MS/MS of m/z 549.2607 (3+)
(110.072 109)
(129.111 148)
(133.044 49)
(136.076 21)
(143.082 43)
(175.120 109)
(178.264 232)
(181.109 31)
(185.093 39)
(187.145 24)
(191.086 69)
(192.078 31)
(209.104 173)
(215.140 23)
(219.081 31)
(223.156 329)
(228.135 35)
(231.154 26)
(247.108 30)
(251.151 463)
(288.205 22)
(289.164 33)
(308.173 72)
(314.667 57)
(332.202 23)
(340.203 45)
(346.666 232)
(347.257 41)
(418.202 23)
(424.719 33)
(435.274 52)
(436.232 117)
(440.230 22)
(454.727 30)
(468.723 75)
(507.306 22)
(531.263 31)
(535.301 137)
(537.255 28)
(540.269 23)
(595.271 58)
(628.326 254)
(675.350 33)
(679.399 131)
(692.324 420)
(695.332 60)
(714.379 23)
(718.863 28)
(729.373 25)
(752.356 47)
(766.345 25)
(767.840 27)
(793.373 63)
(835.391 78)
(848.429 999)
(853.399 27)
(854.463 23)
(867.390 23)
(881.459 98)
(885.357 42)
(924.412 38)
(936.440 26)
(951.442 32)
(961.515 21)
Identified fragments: y1 +R at 175.120, y2 +L at 288.205, y4 +C(cam)M(ox) at 595.271, y5 +P at 692.324, y5^2 at 346.666, y6 +T at 793.373, y8 +GT at 951.442, b2 +AH at 209.104, b3 +V at 308.173, b4 +Q at 436.232, b5 +V at 535.301, b6 +C(cam) at 695.332, b7 +G at 752.356, b8 +T at 853.399, y5-CH4SO at 628.326, y5-CH4SO^2 at 314.667, y6-CH4SO at 729.373, b8-H2O at 835.391, b8-H2O^2 at 418.202, b9-H2O at 936.440, b9-H2O^2 at 468.723, a2 at 181.109, a5 at 507.306, immonium H at 110.072, immonium C(cam) at 133.044
First choice: AHVQVC(cam)GTTPC(cam)M(ox)LR
Assignment confidence: 99%
Next best: -
Mods: carbamidomethylation on C6, carbamidomethylation on C11 and oxidation on M12
Calculated mass: 1644.7535 Da
Precursor mass error: +4.1 ppm
Matched intensity: 40%
Backbone bonds with an ion: 11 of 13
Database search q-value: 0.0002
Protein's organism: Rhizobium etli
Neutral mass: 1644.760 Da
Order taken from the database: A1-H2, C11-M12

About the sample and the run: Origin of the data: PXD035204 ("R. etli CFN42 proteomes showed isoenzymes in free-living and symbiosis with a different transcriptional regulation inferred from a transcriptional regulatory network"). Biological source: Rhizobium etli CFN 42. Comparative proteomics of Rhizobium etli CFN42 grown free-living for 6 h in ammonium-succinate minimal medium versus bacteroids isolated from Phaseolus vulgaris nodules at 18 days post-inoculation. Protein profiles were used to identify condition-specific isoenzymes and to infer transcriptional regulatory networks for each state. Experimental condition: strain: CFN42; material: bacteroids from root nodules; setting: symbiosis with Phaseolus vulgaris; time: 18 days post-inoculation. The proteins were cleaved with trypsin. Instrument: LTQ; fragmentation: HCD.